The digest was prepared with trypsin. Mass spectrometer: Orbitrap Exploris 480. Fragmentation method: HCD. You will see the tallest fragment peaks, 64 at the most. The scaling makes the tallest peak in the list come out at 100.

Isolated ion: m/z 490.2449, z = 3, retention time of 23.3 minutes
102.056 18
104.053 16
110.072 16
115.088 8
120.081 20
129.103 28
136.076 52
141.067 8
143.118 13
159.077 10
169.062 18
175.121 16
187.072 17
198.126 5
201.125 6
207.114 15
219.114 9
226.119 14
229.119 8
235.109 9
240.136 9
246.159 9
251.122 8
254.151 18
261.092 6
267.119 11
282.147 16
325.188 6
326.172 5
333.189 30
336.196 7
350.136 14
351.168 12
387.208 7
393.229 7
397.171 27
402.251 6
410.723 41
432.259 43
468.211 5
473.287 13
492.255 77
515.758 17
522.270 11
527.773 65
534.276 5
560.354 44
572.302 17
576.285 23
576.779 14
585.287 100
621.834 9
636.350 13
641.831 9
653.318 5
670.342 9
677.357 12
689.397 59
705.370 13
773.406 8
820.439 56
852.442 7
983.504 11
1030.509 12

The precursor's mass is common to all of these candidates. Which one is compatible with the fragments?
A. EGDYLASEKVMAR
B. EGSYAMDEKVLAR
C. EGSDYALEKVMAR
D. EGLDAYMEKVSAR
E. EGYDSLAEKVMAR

D

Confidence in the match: 0.99
Labelled peaks: 175.121: y1 | 246.159: y2 | 333.189: y3 | 432.259: y4 | 560.354: y5 | 689.397: y6 | 820.439: y7 | 410.723: y7^2+ | 983.504: y8 | 492.255: y8^2+ | 527.773: y9^2+ | 585.287: y10^2+ | 641.831: y11^2+ | 670.342: y12^2+ | 187.072: b2 | 336.196: y6-18^2+ | 576.285: y10-18^2+ | 576.779: y10-17^2+ | 169.062: b2-18 | 282.147: b3-18 | 397.171: b4-18 | 468.211: b5-18 | 102.056: a1 | 159.077: a2 | 201.125: internal LD-28 | 207.114: internal AY-28 | 229.119: internal LD | 235.109: internal AY | 261.092: internal ME | 350.136: internal DAY | 104.053: M immonium | 136.076: Y immonium